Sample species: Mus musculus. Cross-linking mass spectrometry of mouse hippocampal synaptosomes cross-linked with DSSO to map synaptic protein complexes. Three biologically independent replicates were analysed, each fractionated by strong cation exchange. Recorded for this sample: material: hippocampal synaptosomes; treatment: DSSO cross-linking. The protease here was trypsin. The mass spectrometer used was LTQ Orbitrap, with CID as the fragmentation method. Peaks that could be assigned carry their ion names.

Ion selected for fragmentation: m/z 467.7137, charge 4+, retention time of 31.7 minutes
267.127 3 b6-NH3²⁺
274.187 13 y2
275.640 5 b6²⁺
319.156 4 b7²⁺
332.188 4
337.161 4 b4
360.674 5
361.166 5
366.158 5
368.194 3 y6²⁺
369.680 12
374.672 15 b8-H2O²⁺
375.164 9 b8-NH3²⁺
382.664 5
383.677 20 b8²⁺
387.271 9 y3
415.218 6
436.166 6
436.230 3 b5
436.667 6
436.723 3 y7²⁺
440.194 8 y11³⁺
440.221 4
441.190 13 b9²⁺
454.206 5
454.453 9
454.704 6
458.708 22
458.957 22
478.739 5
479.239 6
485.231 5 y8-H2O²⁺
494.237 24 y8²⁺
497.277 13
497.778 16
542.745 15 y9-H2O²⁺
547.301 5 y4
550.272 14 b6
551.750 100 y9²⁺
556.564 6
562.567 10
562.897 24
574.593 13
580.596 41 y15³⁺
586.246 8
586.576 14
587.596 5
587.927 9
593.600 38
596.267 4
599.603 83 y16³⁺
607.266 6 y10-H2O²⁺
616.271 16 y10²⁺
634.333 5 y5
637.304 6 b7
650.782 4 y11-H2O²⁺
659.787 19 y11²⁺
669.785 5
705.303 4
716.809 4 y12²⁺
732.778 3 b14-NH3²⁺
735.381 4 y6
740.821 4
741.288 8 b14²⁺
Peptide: AGAHVNSEDDHTSC(cam)IVR
Assignment confidence: very high
Modifications: carbamidomethylation on C14; Bonds covered: 14 of 16; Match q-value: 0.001; Source protein: Ankyrin repeat domain 50 (Ankrd50, F7BE84); Taxon: Mus musculus; Order not fixed by the main ion series: A3-H4, V16-R17